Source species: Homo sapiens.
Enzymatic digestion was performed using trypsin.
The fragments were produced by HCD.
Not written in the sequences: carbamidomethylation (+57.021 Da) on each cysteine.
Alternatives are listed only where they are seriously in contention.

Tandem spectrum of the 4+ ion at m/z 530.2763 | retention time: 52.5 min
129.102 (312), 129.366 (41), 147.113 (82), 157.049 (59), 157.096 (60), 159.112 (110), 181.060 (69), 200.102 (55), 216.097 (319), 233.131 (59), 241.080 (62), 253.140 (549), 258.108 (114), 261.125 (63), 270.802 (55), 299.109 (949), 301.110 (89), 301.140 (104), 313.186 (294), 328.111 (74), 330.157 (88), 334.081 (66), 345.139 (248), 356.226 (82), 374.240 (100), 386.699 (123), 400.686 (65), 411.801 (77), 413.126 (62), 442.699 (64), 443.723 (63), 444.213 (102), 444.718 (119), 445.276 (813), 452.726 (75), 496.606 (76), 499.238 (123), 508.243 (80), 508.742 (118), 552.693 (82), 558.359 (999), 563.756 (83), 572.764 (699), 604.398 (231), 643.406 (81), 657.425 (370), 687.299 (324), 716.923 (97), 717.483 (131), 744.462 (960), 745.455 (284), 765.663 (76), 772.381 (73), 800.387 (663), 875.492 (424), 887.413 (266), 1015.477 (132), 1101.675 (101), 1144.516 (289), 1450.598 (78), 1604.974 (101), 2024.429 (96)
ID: SQDREALSQEVMSVIAQVK (near certain)
Mods: none | Chemical formula: C88H152N26O32S | Calculated monoisotopic mass: 2117.0787 Da | Error: -1.2 ppm | Explained intensity: 62% | Protein: Alpha-protein kinase 1 (ALPK1, Q96QP1) | Taxon: Homo sapiens
Assignments:
147.113,y1 +K
374.240,y3 +QV
445.276,y4 +A
558.359,y5 +I
657.425,y6 +V
744.462,y7 +S
875.492,y8 +M
216.097,b2 +SQ
687.299,b6
800.387,b7 +L
887.413,b8 +S
444.213,b8^2+
1015.477,b9 +Q
508.243,b9^2+
1144.516,b10 +E
572.764,b10^2+
129.102,y1-H2O
356.226,y3-H2O
499.238,b9-H2O^2+
563.756,b10-H2O^2+
200.102,internal AQ
258.108,internal QE
313.186,internal IAQ
345.139,internal SQE